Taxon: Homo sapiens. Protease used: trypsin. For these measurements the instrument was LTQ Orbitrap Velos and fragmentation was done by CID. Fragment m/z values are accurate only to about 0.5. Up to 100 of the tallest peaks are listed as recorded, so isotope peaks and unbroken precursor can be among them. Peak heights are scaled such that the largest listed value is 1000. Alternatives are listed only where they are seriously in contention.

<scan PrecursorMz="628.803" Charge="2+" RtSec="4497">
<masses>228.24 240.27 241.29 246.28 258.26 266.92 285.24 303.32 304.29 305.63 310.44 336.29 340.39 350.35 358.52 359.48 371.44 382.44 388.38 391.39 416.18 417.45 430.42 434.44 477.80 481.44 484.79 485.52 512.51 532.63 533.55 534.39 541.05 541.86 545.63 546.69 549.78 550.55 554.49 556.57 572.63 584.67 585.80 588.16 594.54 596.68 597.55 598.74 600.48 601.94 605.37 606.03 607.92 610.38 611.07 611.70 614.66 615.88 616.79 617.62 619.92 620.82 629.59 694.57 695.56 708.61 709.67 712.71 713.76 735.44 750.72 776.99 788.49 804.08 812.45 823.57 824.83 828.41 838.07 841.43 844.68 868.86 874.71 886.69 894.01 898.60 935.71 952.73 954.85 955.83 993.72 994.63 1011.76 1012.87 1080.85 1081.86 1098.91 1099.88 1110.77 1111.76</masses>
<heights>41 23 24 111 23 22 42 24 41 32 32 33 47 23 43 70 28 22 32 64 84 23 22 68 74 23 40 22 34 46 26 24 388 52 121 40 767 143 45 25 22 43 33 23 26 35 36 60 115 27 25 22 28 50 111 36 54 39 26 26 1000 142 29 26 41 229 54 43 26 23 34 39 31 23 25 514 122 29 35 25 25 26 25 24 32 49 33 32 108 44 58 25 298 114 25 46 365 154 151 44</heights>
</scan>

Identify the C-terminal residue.
K = lysine.

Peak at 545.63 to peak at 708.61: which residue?
Delta = 162.98; match: tyrosine (Y) (residue mass 163.06).

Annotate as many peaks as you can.
619.92 = prec-H2O++, 823.57 = y6, 541.05 = y9-H2O++, 1098.91 = y9, 1011.76 = y8 or b9, 708.61 = y5, 1099.88 = y9 isotope, 1110.77 = b10, 545.63 = y4, 246.28 = b3, 954.85 = y7, 359.48 = y3, 434.44 = b5, 709.67 = y5 isotope, 898.60 = b8, 1111.76 = b10 isotope, 955.83 = y7 isotope, 546.69 = y4 isotope, 694.57 = b7-H2O, 1080.85 = y9-H2O, 303.32 = b4

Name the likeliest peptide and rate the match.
{"SASGMDYWIVK": 0.99}

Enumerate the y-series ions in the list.
y3, y4, y5, y6, y7 and y9.